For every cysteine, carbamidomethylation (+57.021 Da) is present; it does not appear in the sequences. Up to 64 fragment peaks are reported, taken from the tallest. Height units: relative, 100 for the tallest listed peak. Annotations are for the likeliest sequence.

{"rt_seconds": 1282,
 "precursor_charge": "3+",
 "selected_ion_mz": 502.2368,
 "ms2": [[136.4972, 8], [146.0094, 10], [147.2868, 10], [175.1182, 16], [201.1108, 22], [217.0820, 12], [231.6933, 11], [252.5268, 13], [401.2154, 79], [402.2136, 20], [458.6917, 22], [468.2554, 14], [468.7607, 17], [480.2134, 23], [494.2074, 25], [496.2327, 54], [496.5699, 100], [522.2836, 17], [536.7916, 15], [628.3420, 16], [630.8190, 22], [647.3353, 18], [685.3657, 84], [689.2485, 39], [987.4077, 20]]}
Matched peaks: y1 (175.1182), y3(2+) (201.1108), a2 (217.0820), y3 (401.2154), b9-H2O(2+) (458.6917), y9(2+) (468.2554), b10-H2O(2+) (494.2074), parent-H2O(3+) (496.2327), parent-NH3(3+) (496.5699), y10(2+) (536.7916), y6 (628.3420), y12(2+) (630.8190), y7 (685.3657), b6-H2O (689.2485), b10-H2O (987.4077)
ID: EDGMHHLGGAVPER
Conf.: 0.99
Elemental formula: C62H97N21O21S; Calculated mass: 1503.6889 Da; Precursor mass error: -0.2 ppm; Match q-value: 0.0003; Source protein: Esterase EstB (estB, A0A0D8FW47); Location: 249-262; Residues the ladder does not order: E1-D2, G3-M4, H6-L7, G9-V11, P12-E13

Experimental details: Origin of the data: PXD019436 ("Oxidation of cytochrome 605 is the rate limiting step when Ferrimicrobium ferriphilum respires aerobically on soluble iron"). This sample is of Ferrimicrobium acidiphilum DSM 19497 origin. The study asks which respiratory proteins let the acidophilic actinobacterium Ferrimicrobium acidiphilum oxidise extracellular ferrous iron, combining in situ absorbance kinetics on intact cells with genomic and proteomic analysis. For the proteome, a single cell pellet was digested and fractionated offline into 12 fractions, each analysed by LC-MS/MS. Conditions of this sample: strain: DSM 19497; material: cells. The proteins were cleaved with trypsin. Mass spectrometer Orbitrap Fusion, fragmentation HCD.